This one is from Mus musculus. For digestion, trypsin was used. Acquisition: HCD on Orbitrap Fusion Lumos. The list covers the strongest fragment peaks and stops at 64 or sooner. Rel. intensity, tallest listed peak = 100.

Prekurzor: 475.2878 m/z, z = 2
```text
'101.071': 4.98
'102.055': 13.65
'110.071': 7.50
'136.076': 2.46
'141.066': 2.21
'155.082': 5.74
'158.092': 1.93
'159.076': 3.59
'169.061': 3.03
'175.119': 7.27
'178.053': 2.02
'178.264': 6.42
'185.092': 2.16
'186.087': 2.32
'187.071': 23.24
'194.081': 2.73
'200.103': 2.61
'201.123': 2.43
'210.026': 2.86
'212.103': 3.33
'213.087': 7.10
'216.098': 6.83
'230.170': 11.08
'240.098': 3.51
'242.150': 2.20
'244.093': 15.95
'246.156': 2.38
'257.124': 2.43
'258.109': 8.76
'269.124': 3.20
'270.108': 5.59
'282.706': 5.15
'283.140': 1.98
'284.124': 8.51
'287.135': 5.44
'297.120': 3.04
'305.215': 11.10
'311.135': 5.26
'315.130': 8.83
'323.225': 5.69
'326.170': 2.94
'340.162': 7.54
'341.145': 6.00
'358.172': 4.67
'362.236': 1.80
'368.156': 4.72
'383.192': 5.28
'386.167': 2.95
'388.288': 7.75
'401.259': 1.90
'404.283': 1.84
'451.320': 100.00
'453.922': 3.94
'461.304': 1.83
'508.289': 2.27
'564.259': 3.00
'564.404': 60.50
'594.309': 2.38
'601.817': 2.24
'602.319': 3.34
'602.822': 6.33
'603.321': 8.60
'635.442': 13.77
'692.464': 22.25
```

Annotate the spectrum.
y1 +K[TMTpro] (451.32); y2 +L (564.40); y3 +A (635.44); y4 +G (692.46); b3 +AGE (258.11); b4 +G (315.13); b5 +A (386.17); b3-H2O (240.10); b4-H2O (297.12); b5-H2O (368.16); a2 (101.07); a4 (287.14); a5 (358.17); int(GE-CO) (159.08); int(GE-H2O) (169.06); int(GE) (187.07); int(GAL) (242.15); int(GEG) (244.09); imm. E (102.06); whole tag (305.22)

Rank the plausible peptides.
{"AGEGALK[TMTpro]": "95%"}

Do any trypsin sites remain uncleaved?
Zero missed sites.